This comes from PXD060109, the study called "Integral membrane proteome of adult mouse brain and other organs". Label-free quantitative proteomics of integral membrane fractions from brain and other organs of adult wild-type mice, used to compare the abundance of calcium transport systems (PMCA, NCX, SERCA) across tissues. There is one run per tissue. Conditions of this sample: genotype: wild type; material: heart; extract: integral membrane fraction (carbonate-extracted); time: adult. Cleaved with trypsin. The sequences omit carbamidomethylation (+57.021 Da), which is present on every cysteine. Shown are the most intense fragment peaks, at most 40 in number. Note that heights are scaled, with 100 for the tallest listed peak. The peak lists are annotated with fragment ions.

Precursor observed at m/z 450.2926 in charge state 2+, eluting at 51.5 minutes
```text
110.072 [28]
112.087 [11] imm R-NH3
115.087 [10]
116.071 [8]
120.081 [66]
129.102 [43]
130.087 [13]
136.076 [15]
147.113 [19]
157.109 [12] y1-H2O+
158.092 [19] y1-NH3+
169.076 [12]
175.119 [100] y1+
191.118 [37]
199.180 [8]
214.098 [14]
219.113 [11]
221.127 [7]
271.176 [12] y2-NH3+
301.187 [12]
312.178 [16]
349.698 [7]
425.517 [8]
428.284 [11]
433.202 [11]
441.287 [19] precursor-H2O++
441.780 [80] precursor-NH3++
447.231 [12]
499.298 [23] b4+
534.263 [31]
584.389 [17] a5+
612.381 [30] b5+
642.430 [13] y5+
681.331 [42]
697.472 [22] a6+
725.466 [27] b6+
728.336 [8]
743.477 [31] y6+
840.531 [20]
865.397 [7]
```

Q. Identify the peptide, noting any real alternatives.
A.
  RTLQILR	99%

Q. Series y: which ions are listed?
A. y1, y5 and y6.

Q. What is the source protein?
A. NADH dehydrogenase [ubiquinone] 1 alpha subcomplex subunit 13 (Ndufa13, Q9ERS2), residues 82 to 88 (not unique: other genes encoding it, 1).

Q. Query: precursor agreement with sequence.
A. The theoretical m/z is 450.2929, which gives an error of -0.7 ppm.